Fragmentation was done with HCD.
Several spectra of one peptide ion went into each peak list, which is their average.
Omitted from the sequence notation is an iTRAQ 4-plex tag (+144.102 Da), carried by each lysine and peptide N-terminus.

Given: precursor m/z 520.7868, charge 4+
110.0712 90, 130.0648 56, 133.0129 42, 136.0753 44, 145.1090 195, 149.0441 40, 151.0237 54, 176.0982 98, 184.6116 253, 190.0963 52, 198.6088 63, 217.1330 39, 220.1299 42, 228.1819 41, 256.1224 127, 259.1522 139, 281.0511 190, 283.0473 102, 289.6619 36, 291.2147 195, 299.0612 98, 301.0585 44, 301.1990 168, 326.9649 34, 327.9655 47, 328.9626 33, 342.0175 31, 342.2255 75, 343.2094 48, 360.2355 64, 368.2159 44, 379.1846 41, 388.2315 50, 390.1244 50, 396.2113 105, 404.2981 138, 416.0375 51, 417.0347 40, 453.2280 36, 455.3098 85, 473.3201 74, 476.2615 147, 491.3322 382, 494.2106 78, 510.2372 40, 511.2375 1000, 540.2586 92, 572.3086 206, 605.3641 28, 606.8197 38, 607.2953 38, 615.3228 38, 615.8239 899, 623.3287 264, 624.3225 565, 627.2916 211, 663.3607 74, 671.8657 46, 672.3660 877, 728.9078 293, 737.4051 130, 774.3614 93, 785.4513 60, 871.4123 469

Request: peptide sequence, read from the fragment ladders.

A neutral mass of 2079.118 Da follows from the precursor at m/z 520.7868 with charge 4+.

Take water plus a proton (19.018) as the start and read the y series from the C-terminus:
y ion 453.2280: +434.2102 = a gap, not read here
y ion 540.2586: +87.0306 = S
y ion 627.2916: +87.0330 = S
y ion 774.3614: +147.0698 = F
y ion 871.4123: +97.0509 = P
Interval from the last y ion to the full peptide (MH+): 1208.71 = a gap, not read here

From a start of one proton (1.007), the b ions read from the N-terminal end:
b1 259.1522: +258.1449 = N with the terminal +144.10
b2 396.2113: +137.0591 = H
b3 511.2375: +115.0262 = D
b4 624.3225: +113.0850 = L/I
b5 737.4051: +113.0826 = L/I

Across the two ladders, b 737.4051 to the complement of y 871.4123: 472.32 = a gap, not read here

Together the steps give NHDLL(472.32 Da)PFSS(434.2102 Da), with each open stretch written as its mass. L = Leu or Ile.

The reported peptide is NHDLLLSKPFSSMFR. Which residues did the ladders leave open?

Gap 472.32 -> LSK(+144.10) (472.313)
Gap 434.2102 -> MFR (434.210)
Whole peptide: calculated 2079.118 Da, measured 2079.118.

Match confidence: 0.99
Peak assignments: 453.2280 is y3; 540.2586 is y4; 627.2916 is y5; 774.3614 is y6; 871.4123 is y7; 572.3086 is y8^2; 615.8239 is y9^2; 672.3660 is y10^2; 728.9078 is y11^2; 785.4513 is y12^2; 259.1522 is b1; 396.2113 is b2; 198.6088 is b2^2; 511.2375 is b3; 256.1224 is b3^2; 624.3225 is b4; 737.4051 is b5; 605.3641 is b8^2; 606.8197 is y9-H2O^2; 663.3607 is y10-H2O^2; 379.1846 is b2-NH3; 190.0963 is b2-NH3^2; 494.2106 is b3-NH3; 607.2953 is b4-NH3; 368.2159 is a2; 342.2255 is internal SK-H2O; 360.2355 is internal SK; 455.3098 is internal LSK-H2O; 473.3201 is internal LSK; 110.0712 is Imm-H; 145.1090 is whole tag